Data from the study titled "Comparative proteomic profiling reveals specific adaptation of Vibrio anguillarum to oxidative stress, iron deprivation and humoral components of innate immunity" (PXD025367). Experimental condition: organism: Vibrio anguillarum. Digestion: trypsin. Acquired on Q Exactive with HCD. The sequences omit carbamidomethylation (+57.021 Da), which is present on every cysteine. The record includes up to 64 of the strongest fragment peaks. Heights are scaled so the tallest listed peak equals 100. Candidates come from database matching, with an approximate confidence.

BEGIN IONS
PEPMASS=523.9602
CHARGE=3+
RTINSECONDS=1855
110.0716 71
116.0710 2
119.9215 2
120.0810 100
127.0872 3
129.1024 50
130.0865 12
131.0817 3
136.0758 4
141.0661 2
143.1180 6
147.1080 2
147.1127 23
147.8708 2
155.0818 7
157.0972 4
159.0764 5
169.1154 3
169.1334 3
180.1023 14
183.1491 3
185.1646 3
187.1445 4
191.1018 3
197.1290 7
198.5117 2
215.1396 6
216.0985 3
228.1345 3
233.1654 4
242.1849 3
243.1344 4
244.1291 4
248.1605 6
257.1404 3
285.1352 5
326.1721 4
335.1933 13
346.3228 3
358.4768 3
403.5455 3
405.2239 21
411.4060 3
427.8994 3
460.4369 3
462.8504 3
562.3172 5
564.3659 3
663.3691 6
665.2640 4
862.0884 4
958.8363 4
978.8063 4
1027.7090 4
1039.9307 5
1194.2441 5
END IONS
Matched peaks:
120.0810	imm(F)
110.0716	imm(H)
129.1024	y1-H2O
147.1127	y1
405.2239	b4
335.1933	y3
130.0865	y1-NH3
155.0818	b2
197.1290	int(IT-H2O)
215.1396	int(IT)
663.3691	y7
248.1605	y2
159.0764	int(TG)
285.1352	int(HF)
562.3172	y6
187.1445	int(IT-CO)
243.1344	int(LE)
257.1404	int(HF-CO)
216.0985	int(TGG)
228.1345	int(GGL)
131.0817	int(TG-CO)
127.0872	a2
141.0661	int(TG-H2O)
116.0710	y2-NH3(2+)
Leading candidate: PGIHFLEITGGLSTK - firm, 99%
PTMs: none
Molecular formula: C72H116N18O21
Monoisotopic mass: 1568.8562 Da
Precursor mass error: +1.6 ppm
Bond coverage: 7 of 14
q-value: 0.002
Precursor neutral mass: 1568.859 Da